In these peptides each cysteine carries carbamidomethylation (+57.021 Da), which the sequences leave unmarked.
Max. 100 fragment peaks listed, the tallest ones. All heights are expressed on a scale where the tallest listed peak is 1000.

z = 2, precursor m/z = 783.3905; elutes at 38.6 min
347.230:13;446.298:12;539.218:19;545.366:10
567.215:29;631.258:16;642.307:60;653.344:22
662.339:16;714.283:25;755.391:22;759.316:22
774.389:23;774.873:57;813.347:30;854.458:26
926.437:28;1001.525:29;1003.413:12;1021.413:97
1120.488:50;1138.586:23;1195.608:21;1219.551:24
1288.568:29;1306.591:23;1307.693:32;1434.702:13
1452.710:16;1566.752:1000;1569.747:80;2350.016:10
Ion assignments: 347.23 is y3, 446.30 is y4, 545.37 is y5, 631.26 is b5, 759.32 is b6, 774.39 is prec-18^2, 774.87 is prec-17^2, 1003.41 is b8-18, 1021.41 is b8, 1120.49 is b9, 1219.55 is b10, 1288.57 is b11-18, 1306.59 is b11
Likeliest peptide: RCQGEQFDVVSIK (99%)
Mods: only the fixed ones; Molecular formula: C66H108N20O22S; Calculated mass: 1564.7668 Da; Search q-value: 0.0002; Neutral mass: 1564.766 Da; Residues whose order the peaks leave open: R1-E5, F7-D8, I12-K13

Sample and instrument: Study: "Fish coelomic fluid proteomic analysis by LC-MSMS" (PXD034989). Enzymatic digestion was performed using trypsin. Instrument for these spectra: timsTOF Pro.